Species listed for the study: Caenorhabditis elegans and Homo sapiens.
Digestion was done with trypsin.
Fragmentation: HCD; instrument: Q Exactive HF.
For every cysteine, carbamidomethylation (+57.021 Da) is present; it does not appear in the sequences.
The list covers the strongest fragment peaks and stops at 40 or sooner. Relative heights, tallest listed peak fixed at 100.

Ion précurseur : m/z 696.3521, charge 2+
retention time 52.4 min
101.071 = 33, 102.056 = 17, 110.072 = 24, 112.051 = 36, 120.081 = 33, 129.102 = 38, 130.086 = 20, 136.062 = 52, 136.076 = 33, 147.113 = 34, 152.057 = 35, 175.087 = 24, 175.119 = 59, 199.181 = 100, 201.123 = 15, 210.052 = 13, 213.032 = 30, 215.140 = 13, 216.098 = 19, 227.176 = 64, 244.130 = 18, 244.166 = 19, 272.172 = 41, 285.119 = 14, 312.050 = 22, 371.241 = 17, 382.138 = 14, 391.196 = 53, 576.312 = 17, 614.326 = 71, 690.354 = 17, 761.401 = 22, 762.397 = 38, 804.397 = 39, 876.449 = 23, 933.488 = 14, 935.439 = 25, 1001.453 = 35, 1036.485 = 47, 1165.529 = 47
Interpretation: LLETMNNTTAQR (99%)
Mods: none
Calculated mass: 1390.6875 Da
Precursor mass error: +1.6 ppm
Intensity explained: 39%
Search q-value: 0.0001
Protein match: Biogenesis of lysosome-related organelles complex 1 subunit 2 (blos-2, Q95XD3)
Neutral mass: 1390.690 Da
Order not shown by the fragments: T8-Q11
What each peak is: [(175.12, "y_1"), (576.31, "y_5"), (690.35, "y_6"), (804.40, "y_7"), (935.44, "y_8"), (1036.49, "y_9"), (1165.53, "y_10"), (227.18, "b_2"), (1001.45, "b_9-NH3"), (199.18, "a_2"), (101.07, "immonium Q"), (102.06, "immonium E")]